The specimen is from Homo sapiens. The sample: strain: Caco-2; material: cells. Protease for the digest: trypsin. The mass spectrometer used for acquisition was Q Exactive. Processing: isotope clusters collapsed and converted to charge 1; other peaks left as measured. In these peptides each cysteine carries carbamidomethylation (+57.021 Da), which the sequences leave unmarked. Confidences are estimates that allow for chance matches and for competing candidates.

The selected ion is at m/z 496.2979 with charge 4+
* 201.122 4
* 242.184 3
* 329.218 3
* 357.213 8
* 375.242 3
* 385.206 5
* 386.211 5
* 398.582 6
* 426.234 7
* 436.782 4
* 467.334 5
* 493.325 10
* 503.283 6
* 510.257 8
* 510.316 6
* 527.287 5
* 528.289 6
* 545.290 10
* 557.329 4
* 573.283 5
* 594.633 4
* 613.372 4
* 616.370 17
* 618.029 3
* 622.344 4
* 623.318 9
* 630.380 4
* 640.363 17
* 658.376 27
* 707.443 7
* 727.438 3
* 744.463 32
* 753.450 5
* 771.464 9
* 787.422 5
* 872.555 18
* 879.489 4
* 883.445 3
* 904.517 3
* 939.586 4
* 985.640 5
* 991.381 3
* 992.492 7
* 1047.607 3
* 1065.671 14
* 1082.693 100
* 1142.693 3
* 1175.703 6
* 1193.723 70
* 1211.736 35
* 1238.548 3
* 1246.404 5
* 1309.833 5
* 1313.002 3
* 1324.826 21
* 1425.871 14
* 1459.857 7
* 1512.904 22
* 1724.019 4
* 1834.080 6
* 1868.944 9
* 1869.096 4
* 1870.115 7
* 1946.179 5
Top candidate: IKDLSTIEPLKQLENLK (prob. 0.98)
Modified residues: none
Calculated monoisotopic mass: 1981.1459 Da
Share of listed intensity explained: 17%
Cleavages seen: 8 of 16
Protein match: Putative uncharacterized protein ANP32CP (ANP32CP, O43423)
Location: 96-112
Taxon: Homo sapiens
Observed mass: 1981.162 Da
Stretches of unproven order: L4-S5, E8-Q12, E14-K17
Annotation: 242.184 [b2]; 329.218 [a3]; 357.213 [b3]; 503.283 [y4]; 557.329 [b5]; 616.370 [y5]; 630.380 [a6]; 640.363 [b6-H2O]; 658.376 [b6]; 753.450 [b7-H2O]; 771.464 [b7]; 1869.096 [y16]